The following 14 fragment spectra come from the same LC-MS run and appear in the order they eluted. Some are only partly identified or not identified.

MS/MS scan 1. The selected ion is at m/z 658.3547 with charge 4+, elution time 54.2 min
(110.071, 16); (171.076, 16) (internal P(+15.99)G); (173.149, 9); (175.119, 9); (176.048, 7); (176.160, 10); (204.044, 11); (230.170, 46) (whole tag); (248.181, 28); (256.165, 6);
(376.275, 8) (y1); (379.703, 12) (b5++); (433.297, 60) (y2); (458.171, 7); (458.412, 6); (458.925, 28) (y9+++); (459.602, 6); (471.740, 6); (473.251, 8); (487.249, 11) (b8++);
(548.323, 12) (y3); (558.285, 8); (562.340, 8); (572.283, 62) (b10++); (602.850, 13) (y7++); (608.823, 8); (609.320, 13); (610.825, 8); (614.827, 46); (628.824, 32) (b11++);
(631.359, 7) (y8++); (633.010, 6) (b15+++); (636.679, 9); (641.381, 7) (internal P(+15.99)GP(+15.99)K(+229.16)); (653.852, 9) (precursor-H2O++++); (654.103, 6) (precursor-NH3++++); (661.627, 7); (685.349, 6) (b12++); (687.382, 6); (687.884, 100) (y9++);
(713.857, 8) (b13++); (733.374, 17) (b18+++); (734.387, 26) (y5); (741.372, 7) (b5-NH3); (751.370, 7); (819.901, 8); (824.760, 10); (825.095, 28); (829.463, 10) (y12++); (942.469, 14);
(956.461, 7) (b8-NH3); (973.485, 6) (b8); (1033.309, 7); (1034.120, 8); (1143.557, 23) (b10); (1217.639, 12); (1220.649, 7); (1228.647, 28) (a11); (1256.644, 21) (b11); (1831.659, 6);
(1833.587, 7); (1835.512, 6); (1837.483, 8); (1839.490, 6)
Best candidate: (+229.16)-GERGEAGSP(+15.99)GIP(+15.99)GP(+15.99)K(+229.16)GEDGK(+229.16)
Assignment confidence: 75%
Other possibilities: something unlisted [25%]

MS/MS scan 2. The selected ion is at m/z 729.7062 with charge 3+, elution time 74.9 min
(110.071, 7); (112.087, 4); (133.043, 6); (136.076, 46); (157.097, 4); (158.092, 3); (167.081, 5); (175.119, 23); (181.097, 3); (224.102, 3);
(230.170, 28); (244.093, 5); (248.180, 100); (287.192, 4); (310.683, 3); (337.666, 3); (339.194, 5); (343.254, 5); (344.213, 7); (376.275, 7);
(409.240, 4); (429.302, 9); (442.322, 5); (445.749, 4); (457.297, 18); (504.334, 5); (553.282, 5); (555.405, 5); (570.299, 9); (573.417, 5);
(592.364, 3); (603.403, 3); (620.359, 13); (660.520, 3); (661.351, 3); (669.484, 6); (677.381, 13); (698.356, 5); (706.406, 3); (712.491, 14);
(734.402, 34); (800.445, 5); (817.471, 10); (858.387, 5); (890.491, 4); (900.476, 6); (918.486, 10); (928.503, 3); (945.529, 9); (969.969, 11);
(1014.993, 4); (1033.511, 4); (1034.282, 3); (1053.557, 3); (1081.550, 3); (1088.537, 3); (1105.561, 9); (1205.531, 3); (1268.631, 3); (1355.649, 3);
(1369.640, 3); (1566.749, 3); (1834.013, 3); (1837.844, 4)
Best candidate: no reliable match

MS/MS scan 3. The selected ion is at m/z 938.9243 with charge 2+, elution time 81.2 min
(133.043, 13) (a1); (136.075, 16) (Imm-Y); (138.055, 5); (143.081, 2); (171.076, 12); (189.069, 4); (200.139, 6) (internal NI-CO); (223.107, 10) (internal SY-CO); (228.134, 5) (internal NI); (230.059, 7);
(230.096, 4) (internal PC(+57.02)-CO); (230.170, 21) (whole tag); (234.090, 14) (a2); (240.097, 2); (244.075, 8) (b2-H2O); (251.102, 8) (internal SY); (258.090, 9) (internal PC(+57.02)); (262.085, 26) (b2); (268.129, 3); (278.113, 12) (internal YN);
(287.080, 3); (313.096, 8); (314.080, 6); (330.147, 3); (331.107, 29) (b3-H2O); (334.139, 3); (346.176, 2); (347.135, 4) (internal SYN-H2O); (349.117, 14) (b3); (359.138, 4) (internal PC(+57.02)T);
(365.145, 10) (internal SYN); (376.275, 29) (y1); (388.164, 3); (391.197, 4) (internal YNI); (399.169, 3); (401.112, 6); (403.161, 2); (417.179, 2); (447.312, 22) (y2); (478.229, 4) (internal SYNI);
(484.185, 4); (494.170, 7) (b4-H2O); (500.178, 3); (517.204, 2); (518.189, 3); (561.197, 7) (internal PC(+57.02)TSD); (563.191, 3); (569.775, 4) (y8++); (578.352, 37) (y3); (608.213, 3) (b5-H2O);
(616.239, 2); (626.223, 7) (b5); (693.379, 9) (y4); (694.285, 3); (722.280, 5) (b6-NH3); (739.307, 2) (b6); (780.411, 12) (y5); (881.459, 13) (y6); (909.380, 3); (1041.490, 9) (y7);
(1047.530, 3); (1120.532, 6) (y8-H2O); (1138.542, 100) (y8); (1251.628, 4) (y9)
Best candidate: C(+57.02)TSYNIPC(+57.02)TSDMAK(+229.16)
Assignment confidence: 99%
Formula: C74[13C]4H126N19[15N]O27S3; Intensity explained: 83%; Bonds covered: 11 of 13; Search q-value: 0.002

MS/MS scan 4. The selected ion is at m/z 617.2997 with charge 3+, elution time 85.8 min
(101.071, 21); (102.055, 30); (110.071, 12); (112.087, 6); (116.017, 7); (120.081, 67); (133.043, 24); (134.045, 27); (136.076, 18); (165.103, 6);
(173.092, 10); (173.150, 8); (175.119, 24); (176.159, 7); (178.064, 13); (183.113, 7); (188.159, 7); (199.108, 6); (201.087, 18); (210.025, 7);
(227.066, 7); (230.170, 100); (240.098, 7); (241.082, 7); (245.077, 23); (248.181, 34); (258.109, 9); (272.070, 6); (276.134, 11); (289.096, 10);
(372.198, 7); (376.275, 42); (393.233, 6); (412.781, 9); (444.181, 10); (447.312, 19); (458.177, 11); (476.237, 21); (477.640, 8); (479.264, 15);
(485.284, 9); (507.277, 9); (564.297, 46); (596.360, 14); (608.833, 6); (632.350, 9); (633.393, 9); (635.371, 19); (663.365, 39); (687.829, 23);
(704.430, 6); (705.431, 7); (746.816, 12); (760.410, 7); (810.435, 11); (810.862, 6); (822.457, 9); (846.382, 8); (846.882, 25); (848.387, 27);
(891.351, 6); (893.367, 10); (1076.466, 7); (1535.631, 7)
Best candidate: not identified

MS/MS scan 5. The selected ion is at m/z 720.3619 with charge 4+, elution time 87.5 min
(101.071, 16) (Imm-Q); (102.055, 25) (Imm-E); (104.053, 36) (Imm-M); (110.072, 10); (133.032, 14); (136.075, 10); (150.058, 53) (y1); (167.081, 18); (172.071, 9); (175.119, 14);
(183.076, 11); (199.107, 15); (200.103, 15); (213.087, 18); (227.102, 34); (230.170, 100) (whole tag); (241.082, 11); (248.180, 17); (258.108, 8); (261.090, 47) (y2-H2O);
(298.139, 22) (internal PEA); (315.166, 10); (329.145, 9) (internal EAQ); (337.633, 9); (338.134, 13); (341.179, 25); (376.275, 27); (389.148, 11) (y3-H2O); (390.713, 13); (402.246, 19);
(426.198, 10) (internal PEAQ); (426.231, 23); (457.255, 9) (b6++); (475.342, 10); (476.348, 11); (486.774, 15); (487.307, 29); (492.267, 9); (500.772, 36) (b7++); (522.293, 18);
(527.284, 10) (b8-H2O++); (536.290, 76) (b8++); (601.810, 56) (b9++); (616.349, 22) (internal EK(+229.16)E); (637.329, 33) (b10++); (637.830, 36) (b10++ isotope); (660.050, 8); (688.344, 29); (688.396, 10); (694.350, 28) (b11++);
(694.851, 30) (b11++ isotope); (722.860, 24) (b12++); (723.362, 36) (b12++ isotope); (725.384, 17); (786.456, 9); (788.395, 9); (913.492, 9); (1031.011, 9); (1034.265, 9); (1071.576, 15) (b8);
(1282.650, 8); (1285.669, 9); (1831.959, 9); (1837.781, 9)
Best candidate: (+229.16)-RLNEGNSAMANGIEK(+229.16)EPEAQEM selected as M+2
Assignment confidence: 85%
Other possibilities: something unlisted [15%]
Formula: C113[13C]8H200N32[15N]2O42S2; Intensity explained: 56%; Bonds covered: 8 of 21; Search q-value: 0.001

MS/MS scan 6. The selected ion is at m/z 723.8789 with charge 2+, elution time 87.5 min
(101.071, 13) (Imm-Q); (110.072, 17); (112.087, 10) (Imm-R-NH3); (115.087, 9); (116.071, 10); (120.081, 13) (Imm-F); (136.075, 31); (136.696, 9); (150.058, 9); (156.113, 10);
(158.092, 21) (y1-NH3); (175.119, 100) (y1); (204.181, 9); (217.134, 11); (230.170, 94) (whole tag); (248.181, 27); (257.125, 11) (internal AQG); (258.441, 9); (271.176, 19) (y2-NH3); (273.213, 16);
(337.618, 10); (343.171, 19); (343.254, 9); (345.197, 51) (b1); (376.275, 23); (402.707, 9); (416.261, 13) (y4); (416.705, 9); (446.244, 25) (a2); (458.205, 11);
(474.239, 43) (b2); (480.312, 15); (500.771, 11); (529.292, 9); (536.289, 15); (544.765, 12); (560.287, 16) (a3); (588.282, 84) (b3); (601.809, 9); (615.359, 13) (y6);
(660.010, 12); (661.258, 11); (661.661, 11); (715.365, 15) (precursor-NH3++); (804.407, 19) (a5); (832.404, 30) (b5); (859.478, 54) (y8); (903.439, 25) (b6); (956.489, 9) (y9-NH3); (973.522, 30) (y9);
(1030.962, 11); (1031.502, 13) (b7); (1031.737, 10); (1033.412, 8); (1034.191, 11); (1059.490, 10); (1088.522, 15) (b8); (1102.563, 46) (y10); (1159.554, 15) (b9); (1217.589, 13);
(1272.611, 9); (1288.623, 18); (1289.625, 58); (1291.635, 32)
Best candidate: (+229.16)-DENPFAQGALR
Assignment confidence: 99%
Formula: C60[13C]4H100N17[15N]O20; Intensity explained: 60%; Bonds covered: 9 of 10; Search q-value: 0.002

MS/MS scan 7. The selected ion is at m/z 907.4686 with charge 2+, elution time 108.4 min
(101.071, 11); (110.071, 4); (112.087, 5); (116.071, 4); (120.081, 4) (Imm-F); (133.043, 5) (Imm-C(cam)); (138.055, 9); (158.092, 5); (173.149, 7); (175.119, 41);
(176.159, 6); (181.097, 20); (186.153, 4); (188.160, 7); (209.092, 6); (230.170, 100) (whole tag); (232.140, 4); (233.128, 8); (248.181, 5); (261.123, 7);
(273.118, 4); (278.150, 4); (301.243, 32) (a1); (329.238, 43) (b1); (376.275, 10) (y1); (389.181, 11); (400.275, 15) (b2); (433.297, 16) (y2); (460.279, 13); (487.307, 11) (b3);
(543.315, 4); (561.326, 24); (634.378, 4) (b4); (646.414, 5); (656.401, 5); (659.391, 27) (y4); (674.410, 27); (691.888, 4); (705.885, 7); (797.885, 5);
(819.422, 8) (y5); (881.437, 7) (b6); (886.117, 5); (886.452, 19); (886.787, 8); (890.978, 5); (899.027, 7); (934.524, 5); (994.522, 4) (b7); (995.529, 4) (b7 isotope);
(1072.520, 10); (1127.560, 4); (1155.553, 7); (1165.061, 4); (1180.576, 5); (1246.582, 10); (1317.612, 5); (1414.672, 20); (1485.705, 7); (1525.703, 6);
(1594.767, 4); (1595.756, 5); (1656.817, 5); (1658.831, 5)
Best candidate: (+229.16)-VASFSC(+57.02)LC(+57.02)PEGK(+229.16) selected as M+1
Assignment confidence: 90%
Formula: C73[13C]8H131N17[15N]2O23S2; Intensity explained: 41%; Bonds covered: 9 of 11; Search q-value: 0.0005

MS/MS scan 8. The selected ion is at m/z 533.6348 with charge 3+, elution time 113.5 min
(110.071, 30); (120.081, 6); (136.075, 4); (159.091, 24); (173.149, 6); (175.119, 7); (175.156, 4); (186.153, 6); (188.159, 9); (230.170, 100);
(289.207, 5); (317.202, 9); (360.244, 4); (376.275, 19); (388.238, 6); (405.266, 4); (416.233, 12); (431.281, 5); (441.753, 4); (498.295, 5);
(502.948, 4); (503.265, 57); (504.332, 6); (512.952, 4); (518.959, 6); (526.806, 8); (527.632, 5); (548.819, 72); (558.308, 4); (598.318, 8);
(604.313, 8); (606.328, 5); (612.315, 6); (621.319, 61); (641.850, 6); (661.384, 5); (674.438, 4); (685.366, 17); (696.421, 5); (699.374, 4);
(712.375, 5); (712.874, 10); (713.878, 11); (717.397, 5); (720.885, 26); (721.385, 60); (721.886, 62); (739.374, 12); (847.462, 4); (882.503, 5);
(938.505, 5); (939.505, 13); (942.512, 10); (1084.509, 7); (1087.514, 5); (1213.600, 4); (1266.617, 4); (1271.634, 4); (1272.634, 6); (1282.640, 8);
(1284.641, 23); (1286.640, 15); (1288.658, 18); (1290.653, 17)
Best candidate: none found

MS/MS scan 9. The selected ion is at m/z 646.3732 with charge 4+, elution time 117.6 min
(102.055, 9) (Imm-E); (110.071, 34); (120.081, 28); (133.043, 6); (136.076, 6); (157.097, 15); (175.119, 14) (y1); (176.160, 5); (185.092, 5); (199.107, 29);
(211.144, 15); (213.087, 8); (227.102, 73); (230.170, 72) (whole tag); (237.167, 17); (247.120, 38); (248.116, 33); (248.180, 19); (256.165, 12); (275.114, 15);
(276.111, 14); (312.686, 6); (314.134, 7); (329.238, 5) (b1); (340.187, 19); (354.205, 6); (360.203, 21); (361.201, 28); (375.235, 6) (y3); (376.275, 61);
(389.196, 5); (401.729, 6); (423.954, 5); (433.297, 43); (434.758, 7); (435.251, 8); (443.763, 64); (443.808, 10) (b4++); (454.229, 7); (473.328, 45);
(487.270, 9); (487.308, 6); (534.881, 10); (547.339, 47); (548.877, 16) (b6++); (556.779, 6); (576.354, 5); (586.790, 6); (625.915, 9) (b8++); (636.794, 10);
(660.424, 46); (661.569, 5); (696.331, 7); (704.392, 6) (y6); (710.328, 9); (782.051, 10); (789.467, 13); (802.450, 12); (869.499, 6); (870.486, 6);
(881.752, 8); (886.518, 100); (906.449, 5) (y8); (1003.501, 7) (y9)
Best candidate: (+229.16)-VISK(+229.16)PLPGPTEPSDTLDSIR selected as M+2
Assignment confidence: 90%
Formula: C109[13C]8H196N26[15N]2O36; Intensity explained: 13%; Bonds covered: 9 of 19; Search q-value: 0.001

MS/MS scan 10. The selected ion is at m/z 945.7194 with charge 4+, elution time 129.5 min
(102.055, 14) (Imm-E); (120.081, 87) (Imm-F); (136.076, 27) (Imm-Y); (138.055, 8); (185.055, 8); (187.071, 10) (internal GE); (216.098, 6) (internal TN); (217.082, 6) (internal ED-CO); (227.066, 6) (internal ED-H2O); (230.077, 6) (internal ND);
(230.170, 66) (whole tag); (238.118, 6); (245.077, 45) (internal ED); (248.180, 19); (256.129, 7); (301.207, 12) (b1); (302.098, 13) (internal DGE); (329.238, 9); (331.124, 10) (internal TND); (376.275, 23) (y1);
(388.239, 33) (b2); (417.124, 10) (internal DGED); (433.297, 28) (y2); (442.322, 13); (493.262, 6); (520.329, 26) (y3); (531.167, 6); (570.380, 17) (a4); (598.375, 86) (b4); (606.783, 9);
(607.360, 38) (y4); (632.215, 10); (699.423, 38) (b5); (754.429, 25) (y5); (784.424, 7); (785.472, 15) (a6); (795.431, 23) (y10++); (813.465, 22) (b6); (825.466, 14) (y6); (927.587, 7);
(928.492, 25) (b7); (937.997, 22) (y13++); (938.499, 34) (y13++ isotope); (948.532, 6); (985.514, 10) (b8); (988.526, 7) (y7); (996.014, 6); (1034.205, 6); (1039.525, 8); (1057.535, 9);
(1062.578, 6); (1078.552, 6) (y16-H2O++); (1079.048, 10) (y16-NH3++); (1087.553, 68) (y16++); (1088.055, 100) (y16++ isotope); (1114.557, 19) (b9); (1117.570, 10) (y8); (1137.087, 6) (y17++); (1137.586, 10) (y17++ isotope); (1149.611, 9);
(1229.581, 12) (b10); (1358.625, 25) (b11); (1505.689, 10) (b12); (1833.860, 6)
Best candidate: (+229.16)-ASPITNDGEDEFVPSDGLDK(+229.16)DEYAFSSGK(+229.16) selected as M+2
Assignment confidence: 99%
Formula: C157[13C]12H256N35[15N]3O59; Intensity explained: 86%; Bonds covered: 22 of 28; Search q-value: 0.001

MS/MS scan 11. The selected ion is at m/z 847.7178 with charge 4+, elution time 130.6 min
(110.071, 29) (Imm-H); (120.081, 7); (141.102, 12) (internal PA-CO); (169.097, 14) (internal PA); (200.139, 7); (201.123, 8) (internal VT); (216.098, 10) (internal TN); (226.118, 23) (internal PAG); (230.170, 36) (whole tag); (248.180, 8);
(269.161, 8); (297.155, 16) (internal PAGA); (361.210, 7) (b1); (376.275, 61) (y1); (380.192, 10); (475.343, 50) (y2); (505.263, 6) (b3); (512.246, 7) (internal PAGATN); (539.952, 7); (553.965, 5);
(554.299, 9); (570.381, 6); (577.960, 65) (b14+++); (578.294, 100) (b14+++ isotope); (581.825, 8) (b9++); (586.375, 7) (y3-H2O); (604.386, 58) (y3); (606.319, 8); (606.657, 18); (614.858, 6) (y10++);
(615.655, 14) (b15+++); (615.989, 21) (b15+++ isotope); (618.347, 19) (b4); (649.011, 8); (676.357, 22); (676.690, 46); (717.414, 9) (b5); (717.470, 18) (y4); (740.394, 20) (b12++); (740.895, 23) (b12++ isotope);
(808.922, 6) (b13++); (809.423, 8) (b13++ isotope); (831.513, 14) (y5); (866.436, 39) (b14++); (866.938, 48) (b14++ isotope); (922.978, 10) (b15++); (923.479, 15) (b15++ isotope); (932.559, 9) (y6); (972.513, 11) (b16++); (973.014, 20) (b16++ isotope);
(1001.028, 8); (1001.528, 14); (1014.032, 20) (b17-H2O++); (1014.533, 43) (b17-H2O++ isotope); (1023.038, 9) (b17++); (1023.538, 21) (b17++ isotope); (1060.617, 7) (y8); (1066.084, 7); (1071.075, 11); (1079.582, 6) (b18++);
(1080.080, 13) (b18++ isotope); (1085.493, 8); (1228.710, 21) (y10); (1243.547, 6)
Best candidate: (+229.16)-MSGIVTSTRPGYHDIVTIPAGATNIEVK(+229.16) selected as M+2
Assignment confidence: 99%
Formula: C144[13C]8H251N37[15N]2O45S; Intensity explained: 81%; Bonds covered: 19 of 27; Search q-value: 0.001

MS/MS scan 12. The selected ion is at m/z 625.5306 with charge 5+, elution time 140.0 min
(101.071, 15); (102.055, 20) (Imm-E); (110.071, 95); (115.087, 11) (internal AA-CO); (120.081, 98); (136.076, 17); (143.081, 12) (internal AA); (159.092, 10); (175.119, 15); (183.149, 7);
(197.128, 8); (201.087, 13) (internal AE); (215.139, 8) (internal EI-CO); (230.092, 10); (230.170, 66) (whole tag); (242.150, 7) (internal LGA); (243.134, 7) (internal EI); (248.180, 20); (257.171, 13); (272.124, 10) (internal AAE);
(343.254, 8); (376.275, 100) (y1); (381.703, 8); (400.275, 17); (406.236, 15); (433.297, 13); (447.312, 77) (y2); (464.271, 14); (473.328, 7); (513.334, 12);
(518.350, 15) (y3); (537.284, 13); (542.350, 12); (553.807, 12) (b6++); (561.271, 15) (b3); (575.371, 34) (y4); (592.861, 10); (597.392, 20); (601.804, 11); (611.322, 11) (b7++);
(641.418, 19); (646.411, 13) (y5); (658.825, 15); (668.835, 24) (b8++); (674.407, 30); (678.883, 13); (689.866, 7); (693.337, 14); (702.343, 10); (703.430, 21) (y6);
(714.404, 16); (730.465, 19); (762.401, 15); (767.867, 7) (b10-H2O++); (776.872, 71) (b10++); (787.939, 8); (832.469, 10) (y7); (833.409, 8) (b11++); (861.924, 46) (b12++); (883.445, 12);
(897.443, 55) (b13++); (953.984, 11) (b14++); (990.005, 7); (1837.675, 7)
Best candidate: (+229.16)-SEDSTK(+229.16)DDTDLGALAAEIEGAGAAK(+229.16) selected as M+1
Assignment confidence: 99%
Formula: C123[13C]12H223N30[15N]3O50; Intensity explained: 51%; Bonds covered: 16 of 24; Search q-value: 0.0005

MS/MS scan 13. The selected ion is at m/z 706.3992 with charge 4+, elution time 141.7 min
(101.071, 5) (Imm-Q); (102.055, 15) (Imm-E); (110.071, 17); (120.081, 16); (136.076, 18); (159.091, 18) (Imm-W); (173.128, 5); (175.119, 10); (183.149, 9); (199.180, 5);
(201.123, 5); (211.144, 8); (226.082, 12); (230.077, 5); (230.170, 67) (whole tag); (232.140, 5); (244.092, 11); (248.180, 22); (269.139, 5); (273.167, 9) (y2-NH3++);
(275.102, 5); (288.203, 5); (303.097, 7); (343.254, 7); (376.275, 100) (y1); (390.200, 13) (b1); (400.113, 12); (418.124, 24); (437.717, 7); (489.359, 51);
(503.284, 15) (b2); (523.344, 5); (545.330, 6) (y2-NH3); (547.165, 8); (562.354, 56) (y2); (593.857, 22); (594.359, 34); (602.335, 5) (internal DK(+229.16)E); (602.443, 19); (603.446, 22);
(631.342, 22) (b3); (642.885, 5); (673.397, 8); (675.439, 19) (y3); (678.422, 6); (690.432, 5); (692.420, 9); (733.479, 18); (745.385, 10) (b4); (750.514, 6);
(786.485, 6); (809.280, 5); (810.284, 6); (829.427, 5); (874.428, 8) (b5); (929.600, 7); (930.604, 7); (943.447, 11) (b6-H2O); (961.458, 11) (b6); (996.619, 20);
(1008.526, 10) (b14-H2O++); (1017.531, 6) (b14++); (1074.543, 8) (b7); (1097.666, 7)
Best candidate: (+229.16)-C(+57.02)LQNESLIDK(+229.16)ESASLLWK(+229.16) selected as M+1
Assignment confidence: 99%
Formula: C117[13C]12H212N27[15N]3O37S; Intensity explained: 45%; Bonds covered: 11 of 17; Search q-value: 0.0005

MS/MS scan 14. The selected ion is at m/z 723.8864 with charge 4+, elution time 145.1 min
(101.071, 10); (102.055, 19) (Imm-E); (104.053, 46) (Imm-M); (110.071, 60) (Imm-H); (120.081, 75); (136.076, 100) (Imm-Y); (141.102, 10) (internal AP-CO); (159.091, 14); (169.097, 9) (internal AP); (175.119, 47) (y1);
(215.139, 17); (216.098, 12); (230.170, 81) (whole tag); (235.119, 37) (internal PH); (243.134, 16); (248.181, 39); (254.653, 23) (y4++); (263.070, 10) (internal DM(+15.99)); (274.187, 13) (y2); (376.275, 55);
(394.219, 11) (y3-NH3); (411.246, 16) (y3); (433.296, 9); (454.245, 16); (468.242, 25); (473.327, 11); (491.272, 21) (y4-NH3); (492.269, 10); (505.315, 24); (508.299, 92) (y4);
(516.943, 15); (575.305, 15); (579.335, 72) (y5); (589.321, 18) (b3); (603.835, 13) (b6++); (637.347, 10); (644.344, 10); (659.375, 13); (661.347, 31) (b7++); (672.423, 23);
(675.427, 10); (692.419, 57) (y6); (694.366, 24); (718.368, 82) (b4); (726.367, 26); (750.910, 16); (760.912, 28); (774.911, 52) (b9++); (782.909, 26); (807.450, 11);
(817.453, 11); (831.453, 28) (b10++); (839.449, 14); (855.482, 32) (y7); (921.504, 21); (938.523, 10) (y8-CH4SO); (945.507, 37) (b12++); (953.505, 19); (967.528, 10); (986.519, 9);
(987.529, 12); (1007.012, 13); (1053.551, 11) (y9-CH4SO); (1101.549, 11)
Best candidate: (+229.16)-MLDEMK(+229.16)DNLLLDM(+15.99)YLAPHVR selected as M+1
Assignment confidence: 60%
Other possibilities: (+229.16)-MLDEM(+15.99)K(+229.16)DNLLLDMYLAPHVR selected as M+1 [35%]
The doubt is over which residue is modified.

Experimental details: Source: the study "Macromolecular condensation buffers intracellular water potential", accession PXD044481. This sample is of Mus musculus origin. The sample: material: primary lung fibroblasts; tmt channels: control, hypoosmotic, hyperosmotic, low temperature, high temperature (duplicates) mixed in one run. Peptides were generated by digestion with trypsin. Measured on Q Exactive (HCD).